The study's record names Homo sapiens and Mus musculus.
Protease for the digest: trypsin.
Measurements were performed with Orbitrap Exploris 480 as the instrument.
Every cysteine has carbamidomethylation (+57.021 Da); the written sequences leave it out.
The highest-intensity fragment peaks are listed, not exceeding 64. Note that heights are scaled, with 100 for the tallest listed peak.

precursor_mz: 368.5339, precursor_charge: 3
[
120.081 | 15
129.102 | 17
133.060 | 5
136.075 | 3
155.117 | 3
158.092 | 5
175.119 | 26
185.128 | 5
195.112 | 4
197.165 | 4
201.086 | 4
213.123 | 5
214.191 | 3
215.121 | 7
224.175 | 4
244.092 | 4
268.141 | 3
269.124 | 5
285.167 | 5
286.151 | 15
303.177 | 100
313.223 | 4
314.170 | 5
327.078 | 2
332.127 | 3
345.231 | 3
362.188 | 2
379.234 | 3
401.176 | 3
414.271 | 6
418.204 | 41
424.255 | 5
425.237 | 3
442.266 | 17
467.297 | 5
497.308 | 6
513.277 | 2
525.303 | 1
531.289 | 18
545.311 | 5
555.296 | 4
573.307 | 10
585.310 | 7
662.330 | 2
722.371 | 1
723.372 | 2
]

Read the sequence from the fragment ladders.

With m/z 368.5339 and charge 3+, the precursor has a neutral mass of 1102.580 Da.

y ladder (C-terminus first), start = water + proton (19.018):
y1 175.119: +156.101 = R
y2 303.177: +128.058 = Q
y3 418.204: +115.027 = D
y4 531.289: +113.085 = L/I
y5 662.330: +131.041 = M
Mass difference, last y ion to MH+: 441.26 = a stretch of undetermined residues

The b ladder begins at 1.007 (a proton) and is read from the N-terminus:
b(n) 313.223: +312.216 = tentatively R + R
b(n) 442.266: +129.043 = E
b(n) 573.307: +131.041 = M

That gives <gap 312.216>EMLDQR; these steps do not settle the rest. L stands for leucine or isoleucine, which have the same mass.

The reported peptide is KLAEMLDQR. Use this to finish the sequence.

312.216 Da is KLA, whose residues add up to 312.216.
Its calculated mass is 1102.580 Da, and the precursor gives 1102.580.

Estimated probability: 99%
Ion assignments:
y(1)-NH3+: 158.092
y(1)+: 175.119
int. LA: 185.128
int. AE: 201.086
b(4)-NH3++: 213.123
a(2)+: 214.191
b(2)-H2O+: 224.175
int. DQ: 244.092
y(2)-H2O+: 285.167
y(2)-NH3+: 286.151
y(2)+: 303.177
b(3)+: 313.223
int. LAE: 314.170
int. AEM: 332.127
y(3)-NH3+: 401.176
a(4)+: 414.271
y(3)+: 418.204
b(4)-H2O+: 424.255
b(4)-NH3+: 425.237
b(4)+: 442.266
y(4)-H2O+: 513.277
y(4)+: 531.289
a(5)+: 545.311
b(5)-H2O+: 555.296
b(5)+: 573.307
y(5)+: 662.330